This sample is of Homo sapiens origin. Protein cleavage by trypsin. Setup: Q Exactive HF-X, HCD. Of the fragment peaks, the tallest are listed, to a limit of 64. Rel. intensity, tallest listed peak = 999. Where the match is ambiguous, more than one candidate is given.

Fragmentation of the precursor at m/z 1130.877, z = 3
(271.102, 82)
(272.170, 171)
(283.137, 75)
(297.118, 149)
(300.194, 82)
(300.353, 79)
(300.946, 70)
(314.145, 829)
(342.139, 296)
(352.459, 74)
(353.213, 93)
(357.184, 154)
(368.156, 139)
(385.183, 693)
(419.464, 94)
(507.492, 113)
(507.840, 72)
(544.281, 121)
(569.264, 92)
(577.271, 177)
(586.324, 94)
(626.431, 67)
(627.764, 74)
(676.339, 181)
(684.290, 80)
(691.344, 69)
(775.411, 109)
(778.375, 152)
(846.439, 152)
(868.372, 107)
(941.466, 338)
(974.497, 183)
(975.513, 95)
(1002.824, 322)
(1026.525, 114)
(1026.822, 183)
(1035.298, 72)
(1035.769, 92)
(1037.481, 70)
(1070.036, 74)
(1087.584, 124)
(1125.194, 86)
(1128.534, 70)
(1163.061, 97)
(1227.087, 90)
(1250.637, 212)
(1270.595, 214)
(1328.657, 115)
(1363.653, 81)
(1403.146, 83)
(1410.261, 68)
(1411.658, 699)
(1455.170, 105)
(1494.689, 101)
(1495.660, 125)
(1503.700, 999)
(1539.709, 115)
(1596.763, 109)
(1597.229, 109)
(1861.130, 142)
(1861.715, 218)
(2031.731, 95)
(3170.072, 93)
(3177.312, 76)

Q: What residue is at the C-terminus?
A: Arginine, symbol R.

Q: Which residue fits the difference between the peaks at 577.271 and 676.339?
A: The gap is 99.068, which matches valine (V), residue mass 99.068.

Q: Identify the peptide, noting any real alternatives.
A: {"AQNAPSPGQSQADSSSLEQEKYLQAVVSSMPR": 0.99}

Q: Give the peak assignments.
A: 272.170 (y2) | 577.271 (y5) | 676.339 (y6) | 775.411 (y7) | 846.439 (y8) | 974.497 (y9) | 1087.584 (y10) | 1250.637 (y11) | 1026.525 (y18(2+)) | 1070.036 (y19(2+)) | 1163.061 (y21(2+)) | 1227.087 (y22(2+)) | 1270.595 (y23(2+)) | 1411.658 (y26(2+)) | 1455.170 (y27(2+)) | 1503.700 (y28(2+)) | 314.145 (b3) | 385.183 (b4) | 569.264 (b6) | 1494.689 (b29(2+)) | 1403.146 (y26-NH3(2+)) | 297.118 (b3-NH3) | 368.156 (b4-NH3) | 1495.660 (b16-H2O) | 357.184 (a4) | 1125.194 (prec-NH3(3+)) | 283.137 (int(NAP))

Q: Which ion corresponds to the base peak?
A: The identity of the m/z 1503.700 peak is y28(2+): the last 28 residues (PSPGQSQADSSSLEQEKYLQAVVSSMPR), charge 2+.

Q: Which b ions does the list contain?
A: b3, b4, b6 and b29.